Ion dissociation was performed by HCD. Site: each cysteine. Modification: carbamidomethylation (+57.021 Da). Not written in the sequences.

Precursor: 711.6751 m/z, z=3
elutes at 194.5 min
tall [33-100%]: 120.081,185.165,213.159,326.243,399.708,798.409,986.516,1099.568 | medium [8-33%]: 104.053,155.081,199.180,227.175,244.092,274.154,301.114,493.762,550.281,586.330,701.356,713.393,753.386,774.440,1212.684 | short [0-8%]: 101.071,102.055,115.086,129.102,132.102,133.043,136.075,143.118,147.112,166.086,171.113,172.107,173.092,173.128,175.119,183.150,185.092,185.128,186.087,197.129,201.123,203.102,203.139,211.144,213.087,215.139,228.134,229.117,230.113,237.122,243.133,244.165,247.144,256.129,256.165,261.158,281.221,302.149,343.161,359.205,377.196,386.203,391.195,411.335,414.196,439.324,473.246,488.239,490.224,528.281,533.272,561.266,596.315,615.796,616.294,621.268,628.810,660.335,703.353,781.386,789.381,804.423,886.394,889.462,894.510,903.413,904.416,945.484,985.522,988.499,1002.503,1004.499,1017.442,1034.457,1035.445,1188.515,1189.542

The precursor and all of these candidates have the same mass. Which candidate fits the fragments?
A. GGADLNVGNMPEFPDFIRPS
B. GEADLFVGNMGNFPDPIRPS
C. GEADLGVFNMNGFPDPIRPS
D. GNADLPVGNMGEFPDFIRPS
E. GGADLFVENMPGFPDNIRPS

Option E. Ion matches (b and y): 5 for A, 8 for B, 9 for C, 2 for D and 21 for E.

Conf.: very strong, 99%
Fragment annotation:
Imm-E	102.055
Imm-M	104.053
Imm-F	120.081
y2-H2O	185.092
b3	186.087
y2	203.102
y4-NH3 2+	228.134
internal GAD	244.092
b4	301.114
internal PGF	302.149
internal VEN	343.161
y3	359.205
a5	386.203
y7-NH3 2+	391.195
y7 2+	399.708
b5	414.196
y8 2+	473.246
a6	533.272
y10 2+	550.281
b6	561.266
y5	586.330
internal PDNIR	596.315
y11 2+	615.796
y11 2+ 13C	616.294
b7	660.335
y6	701.356
y7-NH3	781.386
b8	789.381
y7	798.409
b9-NH3	886.394
b9	903.413
b9 13C	904.416
y8	945.484
y9	1002.503
b10-NH3	1017.442
b10	1034.457
y10	1099.568
b12	1188.515